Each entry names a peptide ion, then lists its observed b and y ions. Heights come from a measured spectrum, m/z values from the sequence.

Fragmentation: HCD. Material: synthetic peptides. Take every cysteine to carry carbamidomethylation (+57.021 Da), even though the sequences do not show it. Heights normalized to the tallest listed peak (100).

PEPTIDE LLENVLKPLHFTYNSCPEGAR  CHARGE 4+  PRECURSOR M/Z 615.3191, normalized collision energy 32
175.119|6 y_1, 227.175|11 b_2, 265.140|26 y_5++
303.178|15 y_3, 345.155|3 y_6++, 356.218|2 b_3
432.220|11 y_4, 470.261|3 b_4, 529.273|100 y_5
561.647|2 b_14+++, 569.329|8 b_5, 590.658|2 b_15+++
652.890|2 b_11++, 682.413|2 b_6, 689.304|5 y_6
703.414|4 b_12++, 784.945|4 b_13++, 841.967|12 b_14++
885.483|7 b_15++, 1157.704|2 b_10

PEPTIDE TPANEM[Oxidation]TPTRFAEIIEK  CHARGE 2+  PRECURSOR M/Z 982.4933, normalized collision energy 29
147.113|26 y_1, 199.108|10 b_2, 270.145|7 b_3
276.155|53 y_2, 384.188|12 b_4, 389.239|54 y_3
502.324|23 y_4, 513.230|13 b_5, 631.366|7 y_5
631.795|5 b_11++, 660.266|6 b_6, 667.314|8 b_12++
702.403|6 y_6, 726.382|6 y_12++, 731.835|100 b_13++
761.313|8 b_7, 788.377|77 b_14++, 790.903|4 y_13++
844.919|28 b_15++, 847.925|10 y_14++, 849.472|4 y_7
883.443|22 y_15++, 909.441|36 b_16++, 931.969|27 y_16++
1115.515|6 b_10, 1203.673|24 y_10, 1262.583|4 b_11
1304.721|7 y_11, 1333.620|8 b_12, 1451.756|7 y_12
1462.663|25 b_13, 1575.747|17 b_14, 1688.831|17 b_15

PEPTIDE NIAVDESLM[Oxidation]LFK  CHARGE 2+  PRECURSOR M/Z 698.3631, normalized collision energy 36
147.113|15 y_1, 228.134|100 b_2, 294.181|20 y_2
299.171|55 b_3, 407.265|19 y_3, 554.301|16 y_4
667.385|6 y_5, 754.417|13 y_6, 883.459|13 y_7
998.486|22 y_8, 1097.555|11 y_9, 1168.592|24 y_10

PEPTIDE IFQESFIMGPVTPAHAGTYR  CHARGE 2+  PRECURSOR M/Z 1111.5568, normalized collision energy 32
175.119|5 y_1, 261.160|11 b_2, 338.182|2 y_2
389.218|13 b_3, 439.230|2 y_3, 496.251|11 y_4
518.261|9 b_4, 567.289|10 y_5, 585.307|2 y_11++
605.293|12 b_5, 613.817|4 y_12++, 679.338|3 y_13++
704.347|9 y_6, 735.880|2 y_14++, 752.361|15 b_6
775.385|2 y_7, 852.930|1 y_16++, 865.445|7 b_7
872.437|47 y_8, 917.451|1 y_17++, 973.485|19 y_9
981.481|2 y_18++, 996.486|2 b_8, 1053.507|2 b_9
1055.015|2 y_19++, 1072.553|3 y_10, 1169.606|57 y_11
1226.628|100 y_12, 1357.668|84 y_13, 1470.752|28 y_14
1617.821|11 y_15, 1704.853|10 y_16, 1833.895|3 y_17

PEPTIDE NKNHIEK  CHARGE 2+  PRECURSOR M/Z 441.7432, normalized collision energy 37
147.113|100 y_1, 243.145|18 b_2, 247.627|10 b_4++
276.155|48 y_2, 304.169|2 b_5++, 320.674|3 y_5++
357.188|12 b_3, 368.690|2 b_6++, 384.722|15 y_6++
389.239|34 y_3, 494.247|81 b_4, 526.298|43 y_4
607.331|14 b_5, 640.341|71 y_5, 736.374|6 b_6
768.436|12 y_6

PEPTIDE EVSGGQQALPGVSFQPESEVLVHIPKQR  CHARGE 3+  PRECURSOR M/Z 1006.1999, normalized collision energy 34
175.119|11 y_1, 229.118|4 b_2, 303.178|3 y_2
316.150|2 b_3, 373.172|1 b_4, 389.738|1 y_6++
431.272|2 y_3, 528.325|100 y_4, 545.348|1 y_9++
558.252|4 b_6, 641.409|22 y_5, 653.385|2 y_11++
686.310|4 b_7, 757.348|8 b_8, 766.433|13 y_13++
778.468|37 y_6, 830.462|1 y_14++, 870.432|4 b_9
877.537|16 y_7, 903.997|2 y_15++, 947.513|7 y_16++
990.621|13 y_8, 997.047|2 y_17++, 1025.558|2 y_18++
1074.084|46 y_19++, 1089.689|8 y_9, 1123.574|1 b_12
1130.626|7 y_20++, 1166.145|2 y_21++, 1218.732|4 y_10
1305.764|10 y_11, 1434.806|3 y_12, 1531.859|57 y_13
1659.918|4 y_14, 1806.986|2 y_15, 1894.018|2 y_16

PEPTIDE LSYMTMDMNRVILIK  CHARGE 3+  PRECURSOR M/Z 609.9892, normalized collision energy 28
147.113|29 y_1, 187.144|2 y_3++, 201.123|39 b_2
260.197|16 y_2, 364.187|9 b_3, 373.281|8 y_3
493.813|2 y_8++, 551.326|3 y_9++, 616.846|13 y_10++
667.370|69 y_11++, 732.890|66 y_12++, 784.885|4 b_13++
814.422|100 y_13++, 857.938|85 y_14++, 1333.733|3 y_11

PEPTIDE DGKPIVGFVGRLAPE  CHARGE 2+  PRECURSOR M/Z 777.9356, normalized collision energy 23
148.060|2 y_1, 245.113|100 y_2, 301.151|41 b_3
316.150|9 y_3, 398.203|5 b_4, 429.234|1 y_4
511.287|18 b_5, 563.822|3 b_11++, 585.336|2 y_5
610.356|39 b_6, 620.364|5 b_12++, 627.864|35 y_12++
642.357|15 y_6, 655.883|94 b_13++, 667.377|6 b_7
691.911|18 y_13++, 704.409|10 b_14++, 720.422|55 y_14++
741.425|11 y_7, 814.446|5 b_8, 888.494|9 y_8
913.514|6 b_9, 945.515|49 y_9, 970.536|1 b_10
1044.584|21 y_10, 1126.637|2 b_11, 1157.668|6 y_11
1239.721|4 b_12, 1254.720|98 y_12, 1310.758|42 b_13

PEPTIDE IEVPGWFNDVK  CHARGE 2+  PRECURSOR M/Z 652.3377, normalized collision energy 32
147.113|3 y_1, 243.134|100 b_2, 246.181|9 y_2
342.202|7 b_3, 361.208|1 y_3, 404.703|1 y_6++
439.255|1 b_4, 475.251|4 y_4, 481.740|30 y_8++
496.277|1 b_5, 531.274|5 y_9++, 622.320|7 y_5
808.399|4 y_6, 865.420|10 y_7, 962.473|59 y_8
1061.542|7 y_9, 1190.584|1 y_10

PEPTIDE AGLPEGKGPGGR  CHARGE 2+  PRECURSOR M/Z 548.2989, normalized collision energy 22
175.119|1 y_1, 232.140|1 y_2, 242.150|6 b_3
339.203|1 b_4, 386.215|2 y_4, 427.728|100 y_9++
443.236|11 y_5, 468.245|3 b_5, 484.270|9 y_10++
512.780|3 y_11++, 525.267|1 b_6, 571.331|2 y_6
628.353|7 y_7, 653.362|3 b_7, 757.395|3 y_8
854.448|20 y_9